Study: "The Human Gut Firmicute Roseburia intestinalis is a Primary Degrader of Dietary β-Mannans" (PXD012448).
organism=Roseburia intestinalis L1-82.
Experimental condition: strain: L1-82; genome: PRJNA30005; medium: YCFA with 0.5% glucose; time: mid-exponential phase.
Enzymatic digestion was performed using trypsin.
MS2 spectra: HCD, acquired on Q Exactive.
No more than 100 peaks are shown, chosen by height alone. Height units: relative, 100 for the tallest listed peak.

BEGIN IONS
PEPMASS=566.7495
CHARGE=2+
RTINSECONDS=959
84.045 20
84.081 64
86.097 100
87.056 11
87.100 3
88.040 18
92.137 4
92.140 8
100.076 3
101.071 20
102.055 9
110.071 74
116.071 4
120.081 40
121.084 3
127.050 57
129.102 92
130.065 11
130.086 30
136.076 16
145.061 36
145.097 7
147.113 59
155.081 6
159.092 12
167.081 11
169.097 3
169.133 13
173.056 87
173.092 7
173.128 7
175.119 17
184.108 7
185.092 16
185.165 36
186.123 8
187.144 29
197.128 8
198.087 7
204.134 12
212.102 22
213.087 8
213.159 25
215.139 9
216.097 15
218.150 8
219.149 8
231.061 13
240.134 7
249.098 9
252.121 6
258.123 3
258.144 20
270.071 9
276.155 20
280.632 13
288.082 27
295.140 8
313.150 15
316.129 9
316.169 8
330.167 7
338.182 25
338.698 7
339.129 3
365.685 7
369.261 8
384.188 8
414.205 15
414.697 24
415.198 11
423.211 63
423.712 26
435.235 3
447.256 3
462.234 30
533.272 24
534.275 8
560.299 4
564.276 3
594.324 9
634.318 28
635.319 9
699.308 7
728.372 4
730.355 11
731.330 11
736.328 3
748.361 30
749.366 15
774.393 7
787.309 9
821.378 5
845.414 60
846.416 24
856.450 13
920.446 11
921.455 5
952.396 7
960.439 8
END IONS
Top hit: GDDPNTAWEK
Certainty: high
Modified residues: none
Molecular formula: C48H69N13O19
Calculated monoisotopic mass: 1131.4833 Da
Precursor mass error: +1.0 ppm
Share of listed intensity explained: 53%
Neutral mass: 1131.484 Da
Residues the ladder does not order: G1-D2
Peak labels:
- 147.113: y1
- 276.155: y2
- 462.234: y3
- 533.272: y4
- 634.318: y5
- 748.361: y6
- 845.414: y7
- 423.211: y7++
- 960.439: y8
- 173.056: b2
- 288.082: b3
- 129.102: y1-H2O
- 130.086: y1-NH3
- 258.144: y2-H2O
- 730.355: y6-H2O
- 731.330: y6-NH3
- 414.205: y7-H2O++
- 414.697: y7-NH3++
- 270.071: b3-H2O
- 145.061: a2
- 295.140: internal-PNT-H2O
- 313.150: internal-PNT
- 384.188: internal-PNTA
- 699.308: internal-PNTAWE
- 84.045: immonium E-H2O
- 84.081: immonium K-NH3
- 87.056: immonium N
- 88.040: immonium D
- 102.055: immonium E
- 159.092: immonium W
- 415.198: y7-NH3++ isotope
- 423.712: y7++ isotope
- 534.275: y4 isotope
- 635.319: y5 isotope
- 749.366: y6 isotope
- 846.416: y7 isotope